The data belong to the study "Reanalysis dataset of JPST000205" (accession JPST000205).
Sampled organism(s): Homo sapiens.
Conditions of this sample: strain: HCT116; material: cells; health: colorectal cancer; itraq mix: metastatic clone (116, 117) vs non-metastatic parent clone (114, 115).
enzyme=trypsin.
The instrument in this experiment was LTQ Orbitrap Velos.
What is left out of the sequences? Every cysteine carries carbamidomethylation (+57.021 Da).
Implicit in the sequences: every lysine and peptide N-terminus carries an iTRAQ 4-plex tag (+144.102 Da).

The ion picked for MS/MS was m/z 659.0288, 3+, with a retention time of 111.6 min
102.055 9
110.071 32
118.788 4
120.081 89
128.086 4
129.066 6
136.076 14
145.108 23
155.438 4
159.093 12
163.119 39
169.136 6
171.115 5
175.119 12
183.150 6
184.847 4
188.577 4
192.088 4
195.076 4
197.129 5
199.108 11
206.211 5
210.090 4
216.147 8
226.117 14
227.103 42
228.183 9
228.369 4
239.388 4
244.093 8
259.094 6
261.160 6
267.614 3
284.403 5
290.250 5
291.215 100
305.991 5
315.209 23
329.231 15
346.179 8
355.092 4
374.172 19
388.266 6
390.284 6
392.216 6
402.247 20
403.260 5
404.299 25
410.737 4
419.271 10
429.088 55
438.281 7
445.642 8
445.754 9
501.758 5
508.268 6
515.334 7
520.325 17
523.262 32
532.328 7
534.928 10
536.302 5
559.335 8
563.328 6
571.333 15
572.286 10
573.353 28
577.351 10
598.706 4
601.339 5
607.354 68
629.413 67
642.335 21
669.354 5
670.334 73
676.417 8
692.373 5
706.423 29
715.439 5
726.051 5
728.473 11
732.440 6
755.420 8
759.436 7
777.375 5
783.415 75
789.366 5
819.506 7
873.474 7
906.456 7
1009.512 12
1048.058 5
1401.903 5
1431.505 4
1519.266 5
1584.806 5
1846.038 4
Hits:
1. TYNFLPEFLVSTQK (confidence 99%)
Modified residues: only the fixed ones; Chemical formula: C88[13C]6H143N19[15N]2O25; Calculated monoisotopic mass: 1974.0706 Da; Precursor error: -3.0 ppm; Matched intensity: 45%; Protein: Leukocyte elastase inhibitor (SERPINB1, P30740); Position in protein: 97-110; Organism: Homo sapiens; Measured neutral mass: 1974.065 Da; Residues whose order the peaks leave open: T1-N3, P6-E7
Assignments: 291.215 [y1] | 419.271 [y2] | 520.325 [y3] | 607.354 [y4] | 706.423 [y5] | 819.506 [y6] | 523.262 [b3] | 670.334 [b4] | 783.415 [b5] | 1009.512 [b7] | 402.247 [y2-17] | 642.335 [a4] | 755.420 [a5] | 374.172 [PEF internal] | 102.055 [E immonium] | 120.081 [F immonium] | 136.076 [Y immonium] | 145.108 [whole tag]